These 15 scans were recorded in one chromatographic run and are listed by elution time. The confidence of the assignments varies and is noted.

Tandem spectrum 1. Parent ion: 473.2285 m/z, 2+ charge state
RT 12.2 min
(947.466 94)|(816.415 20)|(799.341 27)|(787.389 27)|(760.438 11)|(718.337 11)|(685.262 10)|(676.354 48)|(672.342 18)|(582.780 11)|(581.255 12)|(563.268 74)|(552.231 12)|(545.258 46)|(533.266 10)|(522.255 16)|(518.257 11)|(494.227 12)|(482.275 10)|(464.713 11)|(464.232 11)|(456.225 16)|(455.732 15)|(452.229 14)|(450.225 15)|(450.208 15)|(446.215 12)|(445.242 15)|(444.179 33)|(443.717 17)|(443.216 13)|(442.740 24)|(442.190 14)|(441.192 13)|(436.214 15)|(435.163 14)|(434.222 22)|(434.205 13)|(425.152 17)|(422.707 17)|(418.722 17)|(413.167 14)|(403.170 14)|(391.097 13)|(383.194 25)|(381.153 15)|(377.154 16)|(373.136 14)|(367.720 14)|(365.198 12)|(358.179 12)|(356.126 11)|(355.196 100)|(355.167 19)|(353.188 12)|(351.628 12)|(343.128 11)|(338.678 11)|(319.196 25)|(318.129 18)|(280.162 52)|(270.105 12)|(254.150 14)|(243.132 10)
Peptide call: GET(-h2o)IEDTAK
Probability: 0.50
Other possibilities: GE(-h2o)TIEDTAK (confidence 0.40)
The fragments leave the site open.
From protein: Ornithine carbamoyltransferase (argF, Q9A653)
Interpreted peaks under the best match: 355.196 a4+; 563.268 y5+; 676.354 y6+; 545.258 y5-H2O+; 799.341 b8+; 383.194 b4+; 319.196 y3+; 434.222 y4+; 436.214 y8-NH3++; 494.227 b5-H2O+; 270.105 b3+; 464.713 parent-NH3++; 338.678 y6++; 464.232 parent-H2O++

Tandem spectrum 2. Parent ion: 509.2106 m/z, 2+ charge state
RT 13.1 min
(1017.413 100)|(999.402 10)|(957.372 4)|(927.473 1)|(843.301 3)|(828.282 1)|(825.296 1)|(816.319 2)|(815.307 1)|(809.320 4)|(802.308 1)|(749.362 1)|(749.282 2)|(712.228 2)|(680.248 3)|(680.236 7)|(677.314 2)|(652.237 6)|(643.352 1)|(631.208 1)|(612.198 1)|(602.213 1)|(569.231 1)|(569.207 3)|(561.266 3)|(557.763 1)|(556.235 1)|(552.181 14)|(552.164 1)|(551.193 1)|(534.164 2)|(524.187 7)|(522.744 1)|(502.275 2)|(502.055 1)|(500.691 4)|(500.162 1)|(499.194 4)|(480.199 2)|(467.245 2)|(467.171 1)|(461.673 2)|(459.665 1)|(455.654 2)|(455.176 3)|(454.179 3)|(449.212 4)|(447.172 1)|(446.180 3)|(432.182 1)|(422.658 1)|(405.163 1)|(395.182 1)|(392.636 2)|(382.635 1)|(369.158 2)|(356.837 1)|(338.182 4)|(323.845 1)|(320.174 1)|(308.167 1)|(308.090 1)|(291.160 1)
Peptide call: HAFGDQYR + an aluminium ion in place of three protons (+23.958 Da) (site open)
Probability: 0.90
From protein: Isocitrate dehydrogenase [NADP] (CCNA_02607, A0A0H3C9I5)
Interpreted peaks: 1017.413 parent+; 552.181 b5+; 680.236 b6+; 524.187 a5+; 500.691 parent-NH3++; 809.320 y6+; 338.182 y2+; 449.212 y3-NH3+; 843.301 b7+; 534.164 b5-H2O+; 815.307 a7+; 320.174 y2-H2O+; 405.163 y6++; 825.296 b7-H2O+; 395.182 b4-H2O+

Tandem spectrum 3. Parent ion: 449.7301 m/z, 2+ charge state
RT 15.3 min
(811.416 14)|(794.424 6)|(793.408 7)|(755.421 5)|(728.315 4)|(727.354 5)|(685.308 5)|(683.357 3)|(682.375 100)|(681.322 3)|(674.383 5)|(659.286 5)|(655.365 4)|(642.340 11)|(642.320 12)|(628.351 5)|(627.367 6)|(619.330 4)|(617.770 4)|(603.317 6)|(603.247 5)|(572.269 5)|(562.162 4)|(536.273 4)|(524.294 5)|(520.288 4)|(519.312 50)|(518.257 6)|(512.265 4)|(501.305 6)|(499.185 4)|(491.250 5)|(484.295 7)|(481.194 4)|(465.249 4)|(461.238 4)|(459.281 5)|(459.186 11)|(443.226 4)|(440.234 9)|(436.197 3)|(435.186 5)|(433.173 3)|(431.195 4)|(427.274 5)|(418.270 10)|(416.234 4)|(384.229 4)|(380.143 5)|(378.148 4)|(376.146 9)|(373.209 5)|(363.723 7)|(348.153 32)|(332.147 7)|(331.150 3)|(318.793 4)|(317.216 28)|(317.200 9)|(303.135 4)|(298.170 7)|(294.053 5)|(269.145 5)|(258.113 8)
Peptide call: SEYTTIGK
Probability: 0.99
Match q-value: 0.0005
From protein: TonB-dependent outer membrane receptor ChvT (chvT, A0A0H3CCA6)
Interpreted peaks: 682.375 y6+; 519.312 y5+; 317.216 y3+; 811.416 y7+; 418.270 y4+; 793.408 y7-H2O+; 501.305 y5-H2O+; 380.143 b3+; 373.209 internal-TTIG; 481.194 b4+

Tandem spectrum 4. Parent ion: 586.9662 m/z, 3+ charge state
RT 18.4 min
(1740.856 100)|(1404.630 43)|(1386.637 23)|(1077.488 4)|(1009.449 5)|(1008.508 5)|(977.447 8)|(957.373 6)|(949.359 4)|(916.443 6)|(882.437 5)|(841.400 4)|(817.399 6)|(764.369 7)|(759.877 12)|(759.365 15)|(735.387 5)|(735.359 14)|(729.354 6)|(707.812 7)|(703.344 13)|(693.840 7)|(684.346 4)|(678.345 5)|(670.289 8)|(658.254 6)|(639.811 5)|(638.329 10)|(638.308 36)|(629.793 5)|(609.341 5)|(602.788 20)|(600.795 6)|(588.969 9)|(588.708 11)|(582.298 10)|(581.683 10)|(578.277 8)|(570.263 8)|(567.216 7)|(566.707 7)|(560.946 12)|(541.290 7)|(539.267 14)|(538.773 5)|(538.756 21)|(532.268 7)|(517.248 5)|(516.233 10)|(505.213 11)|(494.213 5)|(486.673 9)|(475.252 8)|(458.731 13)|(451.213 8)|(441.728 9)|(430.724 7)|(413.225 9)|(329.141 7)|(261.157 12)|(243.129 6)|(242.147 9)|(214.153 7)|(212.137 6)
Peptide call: QLLEAGAH(cam)FGHQTHR
Probability: 0.90
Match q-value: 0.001
From protein: Small ribosomal subunit protein uS2 (rpsB, B8GWS3)
Interpreted peaks: 1404.630 y12+; 638.308 y11++; 1386.637 y12-H2O+; 538.756 y8++; 602.788 y10++; 759.365 y13++; 735.359 y6+; 413.225 y3+; 242.147 b2+; 441.728 y7++; 214.153 a2+; 541.290 y4+; 430.724 b8-NH3++; 532.268 b10-H2O++; 600.795 b11-H2O++; 629.793 y11-NH3++; 882.437 y7+; 678.345 y5+

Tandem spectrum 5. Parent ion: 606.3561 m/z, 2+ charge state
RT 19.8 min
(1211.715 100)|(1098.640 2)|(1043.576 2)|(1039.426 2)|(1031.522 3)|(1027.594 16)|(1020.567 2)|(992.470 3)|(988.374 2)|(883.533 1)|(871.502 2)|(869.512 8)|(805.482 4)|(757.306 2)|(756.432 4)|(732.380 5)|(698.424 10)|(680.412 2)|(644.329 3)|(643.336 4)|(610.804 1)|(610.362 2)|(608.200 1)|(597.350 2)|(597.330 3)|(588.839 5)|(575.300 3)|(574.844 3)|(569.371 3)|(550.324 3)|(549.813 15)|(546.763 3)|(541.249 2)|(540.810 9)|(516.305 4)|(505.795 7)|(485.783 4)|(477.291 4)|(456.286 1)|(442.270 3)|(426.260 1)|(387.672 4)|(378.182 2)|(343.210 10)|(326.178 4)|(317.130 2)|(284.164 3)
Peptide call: IAGSK(cam)EIIPAR
Probability: 0.75
Interpreted peaks: 1211.715 parent+; 1027.594 y9+; 549.813 y10++; 343.210 y3+; 698.424 y6+; 540.810 y10-H2O++; 869.512 b8+; 505.795 y9-NH3++; 326.178 y3-NH3+; 485.783 y8++; 643.336 b6+; 756.432 b7+; 442.270 y7++; 569.371 y5+; 597.350 parent-H2O++; 680.412 y6-H2O+; 1020.567 b10-NH3+; 1098.640 y10+; 456.286 y4+; 426.260 b8-H2O++; 883.533 y7+

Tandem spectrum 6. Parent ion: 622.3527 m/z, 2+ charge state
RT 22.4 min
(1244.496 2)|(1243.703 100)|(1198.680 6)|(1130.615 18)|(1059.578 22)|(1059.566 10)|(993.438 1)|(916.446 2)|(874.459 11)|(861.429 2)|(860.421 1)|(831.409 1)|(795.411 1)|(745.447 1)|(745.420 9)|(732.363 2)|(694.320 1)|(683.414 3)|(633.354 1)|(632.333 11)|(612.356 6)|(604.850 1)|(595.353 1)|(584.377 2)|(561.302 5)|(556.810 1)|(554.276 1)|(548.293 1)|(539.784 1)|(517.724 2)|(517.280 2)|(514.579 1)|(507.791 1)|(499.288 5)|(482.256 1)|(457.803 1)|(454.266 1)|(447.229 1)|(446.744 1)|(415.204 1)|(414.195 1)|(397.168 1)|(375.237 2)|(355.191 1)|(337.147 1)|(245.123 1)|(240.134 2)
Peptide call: IAK(cam)ELAGELSR
Probability: 0.75
Interpreted peaks: 1243.703 parent+; 1059.578 y9+; 1130.615 y10+; 874.459 y8+; 632.333 y6+; 745.420 y7+; 499.288 b4+; 561.302 y5+; 683.414 b6+; 375.237 y3+; 482.256 b4-NH3+; 556.810 y10-H2O++; 245.123 y2-NH3+; 595.353 b5-NH3+

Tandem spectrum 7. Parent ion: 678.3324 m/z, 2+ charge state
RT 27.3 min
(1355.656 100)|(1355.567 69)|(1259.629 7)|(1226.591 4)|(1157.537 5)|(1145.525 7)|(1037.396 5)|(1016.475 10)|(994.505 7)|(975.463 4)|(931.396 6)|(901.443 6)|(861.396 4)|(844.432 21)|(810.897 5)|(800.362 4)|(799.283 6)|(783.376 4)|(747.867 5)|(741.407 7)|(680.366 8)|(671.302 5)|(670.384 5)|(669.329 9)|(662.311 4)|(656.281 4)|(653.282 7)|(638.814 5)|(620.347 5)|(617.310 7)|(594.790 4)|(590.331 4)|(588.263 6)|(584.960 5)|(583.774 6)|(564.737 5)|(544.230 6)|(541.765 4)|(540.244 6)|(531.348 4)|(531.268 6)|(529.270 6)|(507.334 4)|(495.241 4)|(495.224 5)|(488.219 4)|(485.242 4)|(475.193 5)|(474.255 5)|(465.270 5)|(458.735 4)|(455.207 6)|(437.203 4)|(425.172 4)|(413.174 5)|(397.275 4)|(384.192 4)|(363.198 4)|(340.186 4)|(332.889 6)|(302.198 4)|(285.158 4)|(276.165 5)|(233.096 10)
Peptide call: PIEDGPAFPQER
Probability: 0.85
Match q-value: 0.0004
From protein: 3-mercaptopyruvate sulfurtransferase (CCNA_01492, A0A0H3C879)
Interpreted peaks: 1355.656 parent+; 844.432 y7+; 1016.475 y9+; 669.329 parent-H2O++; 1145.525 y10+; 901.443 y8+; 455.207 b4+; 529.270 y4+; 437.203 b4-H2O+; 340.186 b3+; 662.311 b7-H2O+

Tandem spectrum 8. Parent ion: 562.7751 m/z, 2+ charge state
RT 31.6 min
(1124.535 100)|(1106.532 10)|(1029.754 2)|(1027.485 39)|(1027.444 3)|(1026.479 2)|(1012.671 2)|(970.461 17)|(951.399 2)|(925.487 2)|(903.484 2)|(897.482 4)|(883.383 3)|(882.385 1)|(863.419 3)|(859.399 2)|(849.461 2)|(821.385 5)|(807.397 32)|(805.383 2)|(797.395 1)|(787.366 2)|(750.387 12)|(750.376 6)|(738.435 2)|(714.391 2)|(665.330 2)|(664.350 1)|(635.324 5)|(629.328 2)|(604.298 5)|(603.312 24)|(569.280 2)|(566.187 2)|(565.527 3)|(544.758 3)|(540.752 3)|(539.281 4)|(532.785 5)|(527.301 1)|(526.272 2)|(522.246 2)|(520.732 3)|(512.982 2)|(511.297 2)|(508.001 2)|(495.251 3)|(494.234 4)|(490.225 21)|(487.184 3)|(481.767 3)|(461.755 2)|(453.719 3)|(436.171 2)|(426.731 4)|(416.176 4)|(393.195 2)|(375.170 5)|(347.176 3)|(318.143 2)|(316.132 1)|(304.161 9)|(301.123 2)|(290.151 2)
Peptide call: PGYGFLGEER
Probability: 0.99
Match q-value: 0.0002
From protein: Inositol-1-monophosphatase (suhB, Q9A3D5)
Interpreted peaks: 1124.535 parent+; 1027.485 y9+; 807.397 y7+; 603.312 y5+; 490.225 y4+; 970.461 y8+; 304.161 y2+; 750.376 y6+; 375.170 b4+; 635.324 b6+; 821.385 b8+; 416.176 y3-NH3+; 290.151 a3+; 318.143 b3+

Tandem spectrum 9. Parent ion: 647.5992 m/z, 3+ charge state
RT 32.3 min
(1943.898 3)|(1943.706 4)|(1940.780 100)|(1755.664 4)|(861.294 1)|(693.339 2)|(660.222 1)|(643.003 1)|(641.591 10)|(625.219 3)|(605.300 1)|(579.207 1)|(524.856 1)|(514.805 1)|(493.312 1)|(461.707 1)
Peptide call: GKNDFDGFNTDSPEFGR with a potassium ion in place of a proton (+37.956 Da); the site is not settled
Probability: 0.40
Interpreted peaks: 1940.780 parent+; 641.591 parent-H2O+++; 1755.664 y15+; 625.219 b11++; 605.300 y5+; 660.222 b12-NH3++

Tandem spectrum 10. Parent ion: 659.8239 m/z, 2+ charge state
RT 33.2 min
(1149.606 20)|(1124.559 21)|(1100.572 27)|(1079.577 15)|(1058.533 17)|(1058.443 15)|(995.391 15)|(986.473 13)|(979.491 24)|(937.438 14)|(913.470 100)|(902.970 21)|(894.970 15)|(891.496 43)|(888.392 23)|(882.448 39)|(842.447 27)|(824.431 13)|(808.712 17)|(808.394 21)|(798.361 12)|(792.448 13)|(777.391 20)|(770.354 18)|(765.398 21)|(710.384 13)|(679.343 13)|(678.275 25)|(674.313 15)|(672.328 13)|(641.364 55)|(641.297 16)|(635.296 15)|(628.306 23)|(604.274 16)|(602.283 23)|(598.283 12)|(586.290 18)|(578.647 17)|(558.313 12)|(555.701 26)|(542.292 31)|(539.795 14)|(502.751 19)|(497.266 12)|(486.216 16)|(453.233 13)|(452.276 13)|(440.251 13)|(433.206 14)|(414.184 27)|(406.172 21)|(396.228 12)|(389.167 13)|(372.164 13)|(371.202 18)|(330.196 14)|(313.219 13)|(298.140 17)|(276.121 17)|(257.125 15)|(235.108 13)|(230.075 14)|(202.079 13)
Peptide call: TAIQQVSNAWSN
Probability: 0.40
Interpreted peaks: 913.470 b9+; 641.364 b6+; 542.292 b5+; 842.447 b8+; 678.275 y6+; 888.392 y8-NH3+; 406.172 y3+; 710.384 b7-H2O+; 202.079 y2-H2O+; 824.431 b8-H2O+; 372.164 internal-NAW; 396.228 b4-H2O+

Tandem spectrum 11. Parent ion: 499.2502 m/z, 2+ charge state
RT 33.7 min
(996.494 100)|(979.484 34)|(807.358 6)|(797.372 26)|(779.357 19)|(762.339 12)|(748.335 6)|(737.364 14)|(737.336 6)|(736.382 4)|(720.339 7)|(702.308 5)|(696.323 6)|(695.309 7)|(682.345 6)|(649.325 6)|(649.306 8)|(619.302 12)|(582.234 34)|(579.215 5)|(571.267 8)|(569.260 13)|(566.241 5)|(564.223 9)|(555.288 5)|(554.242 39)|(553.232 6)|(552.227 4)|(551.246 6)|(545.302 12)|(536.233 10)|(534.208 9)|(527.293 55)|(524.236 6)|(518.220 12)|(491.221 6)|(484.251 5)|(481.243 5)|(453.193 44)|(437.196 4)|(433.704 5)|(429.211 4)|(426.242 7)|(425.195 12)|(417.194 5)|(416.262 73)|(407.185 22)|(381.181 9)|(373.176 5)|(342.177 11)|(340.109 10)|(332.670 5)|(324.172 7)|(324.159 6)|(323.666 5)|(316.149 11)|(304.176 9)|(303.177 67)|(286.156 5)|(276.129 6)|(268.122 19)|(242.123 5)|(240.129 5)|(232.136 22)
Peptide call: SLDLELAGR plus an aluminium ion in place of three protons (+23.958 Da), site not determined
Probability: 0.90
From protein: TonB-dependent receptor (CCNA_02910, A0A0H3CBS1)
Interpreted peaks: 416.262 y4+; 303.177 y3+; 527.293 y5-H2O+; 453.193 b4+; 554.242 a5+; 582.234 b5+; 797.372 y7+; 232.136 y2+; 779.357 y7-H2O+; 425.195 a4+; 545.302 y5+; 340.109 b3+; 564.223 b5-H2O+; 695.309 b6+; 748.335 b7-H2O+

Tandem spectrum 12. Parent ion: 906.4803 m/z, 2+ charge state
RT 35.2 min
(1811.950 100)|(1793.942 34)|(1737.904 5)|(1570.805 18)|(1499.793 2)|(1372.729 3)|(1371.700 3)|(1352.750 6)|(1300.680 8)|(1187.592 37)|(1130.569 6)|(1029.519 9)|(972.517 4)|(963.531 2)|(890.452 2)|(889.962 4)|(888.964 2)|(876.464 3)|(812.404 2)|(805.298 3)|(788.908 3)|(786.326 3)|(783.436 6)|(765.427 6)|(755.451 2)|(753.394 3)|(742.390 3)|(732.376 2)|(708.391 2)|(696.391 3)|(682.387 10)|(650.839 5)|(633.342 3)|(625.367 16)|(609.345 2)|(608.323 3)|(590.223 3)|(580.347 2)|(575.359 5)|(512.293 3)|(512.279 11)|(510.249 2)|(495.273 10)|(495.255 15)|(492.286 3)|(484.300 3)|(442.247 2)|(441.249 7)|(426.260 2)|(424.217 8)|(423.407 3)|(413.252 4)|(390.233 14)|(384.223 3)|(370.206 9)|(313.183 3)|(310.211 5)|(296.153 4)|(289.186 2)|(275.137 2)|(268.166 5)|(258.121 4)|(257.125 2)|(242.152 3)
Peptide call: QIAGAALGTDGS(-h2o)VDAITAAK
Probability: 0.30
Other possibilities: QIAGAALGTDGSVD(-h2o)AITAAK (confidence 0.30); QIAGAALGTD(-h2o)GSVDAITAAK (confidence 0.30)
The fragments leave the site open.
From protein: Elongation factor Ts (tsf, B8GWS2)
Interpreted peaks under the best match: 1811.950 parent+; 1187.592 y13+; 1570.805 y18+; 625.367 b7+; 495.255 b6-NH3+; 390.233 y4+; 512.279 b6+; 682.387 b8+; 370.206 b4+; 1029.519 y11+; 1300.680 y14+; 424.217 b5-NH3+; 441.249 b5+; 1130.569 y12+; 765.427 b9-H2O+; 783.436 b9+; 650.839 y14++; 413.252 a5+; 1371.700 y15+; 242.152 b2+; 313.183 b3+; 1499.793 y17+; 289.186 y3+

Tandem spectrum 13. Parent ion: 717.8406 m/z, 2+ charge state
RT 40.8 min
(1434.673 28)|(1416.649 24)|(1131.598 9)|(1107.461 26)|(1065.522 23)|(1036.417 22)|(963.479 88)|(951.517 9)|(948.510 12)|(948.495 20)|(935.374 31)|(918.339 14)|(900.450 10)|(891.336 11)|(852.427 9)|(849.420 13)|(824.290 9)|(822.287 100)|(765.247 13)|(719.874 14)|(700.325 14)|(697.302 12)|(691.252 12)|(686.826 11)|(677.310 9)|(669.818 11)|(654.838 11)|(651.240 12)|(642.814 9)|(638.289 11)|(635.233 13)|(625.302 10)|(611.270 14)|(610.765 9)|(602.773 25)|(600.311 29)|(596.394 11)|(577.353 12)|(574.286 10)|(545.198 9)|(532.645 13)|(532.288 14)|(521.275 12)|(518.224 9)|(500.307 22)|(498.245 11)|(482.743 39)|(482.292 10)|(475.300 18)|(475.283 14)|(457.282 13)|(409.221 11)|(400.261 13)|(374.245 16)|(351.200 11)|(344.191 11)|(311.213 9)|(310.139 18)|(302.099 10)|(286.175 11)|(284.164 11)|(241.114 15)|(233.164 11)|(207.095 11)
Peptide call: LTLATLGDTGYSSN, carrying a sodium ion in place of a proton (+21.982 Da) at an undetermined site
Probability: 0.40
Interpreted peaks: 822.287 y8+; 935.374 y9+; 1434.673 parent+; 1107.461 y11+; 1036.417 y10+; 500.307 b5+; 918.339 y9-NH3+; 286.175 internal-TLA; 482.292 b5-H2O+

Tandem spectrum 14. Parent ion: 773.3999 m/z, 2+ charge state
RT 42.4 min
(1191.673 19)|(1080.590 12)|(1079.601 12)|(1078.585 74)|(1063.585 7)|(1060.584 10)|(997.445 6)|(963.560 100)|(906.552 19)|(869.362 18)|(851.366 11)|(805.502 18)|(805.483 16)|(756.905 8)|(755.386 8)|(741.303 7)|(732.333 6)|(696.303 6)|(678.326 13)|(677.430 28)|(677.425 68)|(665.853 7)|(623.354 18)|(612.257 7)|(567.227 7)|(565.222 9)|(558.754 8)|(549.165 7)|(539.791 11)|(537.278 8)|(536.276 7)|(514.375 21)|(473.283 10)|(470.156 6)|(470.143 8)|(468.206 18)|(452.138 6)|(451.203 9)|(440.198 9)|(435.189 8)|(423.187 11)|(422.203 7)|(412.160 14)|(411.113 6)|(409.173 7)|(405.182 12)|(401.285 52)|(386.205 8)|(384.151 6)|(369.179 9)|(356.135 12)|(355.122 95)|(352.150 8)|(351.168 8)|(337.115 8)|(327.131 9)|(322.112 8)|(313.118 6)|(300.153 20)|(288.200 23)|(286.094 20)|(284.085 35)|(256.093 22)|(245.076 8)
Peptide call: N(-nh3)GEALDGTQYILIR
Probability: 0.70
Interpreted peaks: 963.560 y8+; 355.122 b4+; 1078.585 y9+; 401.285 y3+; 284.085 b3+; 677.430 y5+; 288.200 y2+; 256.093 a3+; 514.375 y4+; 300.153 internal-ALD; 906.552 y7+; 1191.673 y10+; 869.362 b9+; 805.502 y6+; 623.354 y11-NH3++; 468.206 b5+; 539.791 y9++; 851.366 b9-H2O+; 1060.584 y9-H2O+; 473.283 y8-H2O++; 565.222 b6-H2O+; 327.131 a4+; 337.115 b4-H2O+; 741.303 b8+

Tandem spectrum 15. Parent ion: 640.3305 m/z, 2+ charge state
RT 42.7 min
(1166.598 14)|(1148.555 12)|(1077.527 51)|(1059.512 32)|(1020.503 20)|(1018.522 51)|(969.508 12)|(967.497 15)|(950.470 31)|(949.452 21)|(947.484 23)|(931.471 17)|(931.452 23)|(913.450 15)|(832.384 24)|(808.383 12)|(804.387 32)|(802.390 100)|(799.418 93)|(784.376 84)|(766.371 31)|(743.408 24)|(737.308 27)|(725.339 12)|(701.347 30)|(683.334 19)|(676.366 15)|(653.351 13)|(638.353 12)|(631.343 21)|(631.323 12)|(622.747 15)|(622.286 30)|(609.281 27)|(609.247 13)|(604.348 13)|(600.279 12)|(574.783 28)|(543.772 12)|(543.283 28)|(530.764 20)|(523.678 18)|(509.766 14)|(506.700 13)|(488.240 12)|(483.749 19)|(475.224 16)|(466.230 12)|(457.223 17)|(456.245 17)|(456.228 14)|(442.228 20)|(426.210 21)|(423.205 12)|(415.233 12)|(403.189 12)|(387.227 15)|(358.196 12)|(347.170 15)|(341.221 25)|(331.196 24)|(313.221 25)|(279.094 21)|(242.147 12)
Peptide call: LGAVDSGTTFQAL
Probability: 0.99
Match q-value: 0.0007
From protein: SH3 domain protein (CCNA_03169, A0A0H3CAX6)
Interpreted peaks: 802.390 b9+; 784.376 b9-H2O+; 1077.527 b11+; 1059.512 b11-H2O+; 701.347 b8+; 543.283 b6+; 341.221 b4+; 313.221 a4+; 331.196 y3+; 931.452 b10-H2O+; 949.452 b10+; 1020.503 y10-H2O+; 683.334 b8-H2O+; 456.245 b5+; 347.170 internal-FQA; 631.323 parent-H2O++; 242.147 b3+; 1148.555 b12+

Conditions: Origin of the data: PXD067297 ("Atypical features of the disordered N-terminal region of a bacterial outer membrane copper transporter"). This sample is of Caulobacter vibrioides NA1000 origin. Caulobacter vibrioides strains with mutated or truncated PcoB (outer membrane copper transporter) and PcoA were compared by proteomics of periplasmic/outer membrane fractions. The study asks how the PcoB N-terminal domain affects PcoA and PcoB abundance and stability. Conditions of this sample: strain: NA1000; medium: PYE. The enzyme used for digestion was trypsin. The instrument used was timsTOF Pro.